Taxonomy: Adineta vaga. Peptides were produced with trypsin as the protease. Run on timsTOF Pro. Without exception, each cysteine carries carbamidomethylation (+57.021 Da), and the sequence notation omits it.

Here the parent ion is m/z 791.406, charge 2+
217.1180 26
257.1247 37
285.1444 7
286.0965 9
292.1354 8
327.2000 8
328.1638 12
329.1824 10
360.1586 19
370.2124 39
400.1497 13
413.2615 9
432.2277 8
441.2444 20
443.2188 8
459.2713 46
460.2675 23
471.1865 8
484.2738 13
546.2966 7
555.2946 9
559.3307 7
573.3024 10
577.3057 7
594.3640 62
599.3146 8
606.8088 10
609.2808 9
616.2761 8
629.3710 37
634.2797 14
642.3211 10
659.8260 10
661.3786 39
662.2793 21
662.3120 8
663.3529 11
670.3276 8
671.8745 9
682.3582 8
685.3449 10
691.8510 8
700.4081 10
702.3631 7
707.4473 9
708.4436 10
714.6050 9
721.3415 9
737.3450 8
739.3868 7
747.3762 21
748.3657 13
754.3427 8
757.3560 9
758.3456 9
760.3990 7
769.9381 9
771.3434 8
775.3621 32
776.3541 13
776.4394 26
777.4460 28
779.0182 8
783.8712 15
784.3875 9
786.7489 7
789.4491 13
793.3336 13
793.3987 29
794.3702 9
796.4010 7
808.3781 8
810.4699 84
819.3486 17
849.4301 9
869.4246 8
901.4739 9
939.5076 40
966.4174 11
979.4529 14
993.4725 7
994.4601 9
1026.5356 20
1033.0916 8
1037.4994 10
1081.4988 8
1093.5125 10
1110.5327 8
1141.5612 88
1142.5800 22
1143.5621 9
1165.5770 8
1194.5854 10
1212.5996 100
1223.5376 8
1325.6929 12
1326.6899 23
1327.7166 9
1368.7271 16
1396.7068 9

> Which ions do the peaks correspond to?
ion	m/z
y4	459.27
y6 +AV	629.37
y7 +F	776.44
y8 +Y	939.51
y9 +S	1026.54
y10 +N(+0.98)	1141.56
y11 +A	1212.60
y11++	606.81
y12 +I	1325.69
y12++	663.35
y13 +A	1396.71
b3 +NAA	257.12
b4 +I	370.21
b5 +A	441.24
y11-H2O	1194.59
internal AAIA	327.20

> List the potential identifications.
{"NAAIAN(+0.98)SYFAVGINR": "very strong"}